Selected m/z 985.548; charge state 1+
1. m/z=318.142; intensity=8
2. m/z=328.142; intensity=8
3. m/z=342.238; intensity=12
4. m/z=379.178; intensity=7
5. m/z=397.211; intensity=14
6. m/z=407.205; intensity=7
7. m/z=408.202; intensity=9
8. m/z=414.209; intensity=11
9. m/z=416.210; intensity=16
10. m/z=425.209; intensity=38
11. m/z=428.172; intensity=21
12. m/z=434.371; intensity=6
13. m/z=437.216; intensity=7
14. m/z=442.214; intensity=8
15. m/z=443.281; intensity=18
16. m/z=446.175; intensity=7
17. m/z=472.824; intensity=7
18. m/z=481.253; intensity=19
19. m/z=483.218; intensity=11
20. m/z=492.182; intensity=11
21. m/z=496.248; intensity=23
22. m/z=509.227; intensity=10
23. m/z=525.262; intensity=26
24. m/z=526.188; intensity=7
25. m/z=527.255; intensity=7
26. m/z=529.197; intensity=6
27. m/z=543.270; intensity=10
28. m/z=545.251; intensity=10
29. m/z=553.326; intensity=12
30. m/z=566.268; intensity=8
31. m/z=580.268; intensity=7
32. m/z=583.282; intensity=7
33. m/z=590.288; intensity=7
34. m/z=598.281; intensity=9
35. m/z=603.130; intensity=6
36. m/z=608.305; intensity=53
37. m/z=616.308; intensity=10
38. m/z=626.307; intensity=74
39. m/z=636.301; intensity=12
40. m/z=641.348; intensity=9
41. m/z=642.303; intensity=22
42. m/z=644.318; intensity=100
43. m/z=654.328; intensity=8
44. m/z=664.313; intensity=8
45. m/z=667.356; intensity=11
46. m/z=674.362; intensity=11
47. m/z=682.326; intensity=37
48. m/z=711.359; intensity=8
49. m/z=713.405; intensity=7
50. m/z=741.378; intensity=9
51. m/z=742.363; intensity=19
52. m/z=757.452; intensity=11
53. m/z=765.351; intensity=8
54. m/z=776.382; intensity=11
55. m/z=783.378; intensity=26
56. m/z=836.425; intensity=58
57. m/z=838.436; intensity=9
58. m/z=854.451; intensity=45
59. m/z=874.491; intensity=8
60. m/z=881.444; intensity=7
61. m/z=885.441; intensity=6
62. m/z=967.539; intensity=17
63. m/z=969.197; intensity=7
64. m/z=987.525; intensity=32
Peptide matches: {"EVVSQTPLL": "near certain, 99%"}
Elemental formula: C44H76N10O15; Monoisotopic mass: 984.5492 Da; Share of listed intensity explained: 35%; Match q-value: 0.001; Taxon: Homo sapiens
Fragment matches:
342.238  y3
443.281  y4
543.270  b5
644.318  b6
741.378  b7
854.451  b8
553.326  y5-H2O
641.348  y6-NH3
397.211  b4-H2O
525.262  b5-H2O
626.307  b6-H2O
967.539  parent-H2O
416.210  int(VSQT)

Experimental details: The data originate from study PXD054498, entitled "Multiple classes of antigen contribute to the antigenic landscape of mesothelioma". The analysed material came from Homo sapiens. Conditions of this sample: material: pleural effusion cells; clinical group: epithelioid malignant pleural mesothelioma; extract: HLA class I peptides (W6/32 immunoprecipitation). Sample preparation did not include digestion with a protease. MS/MS acquired on Bruker Daltonics timsTOF series.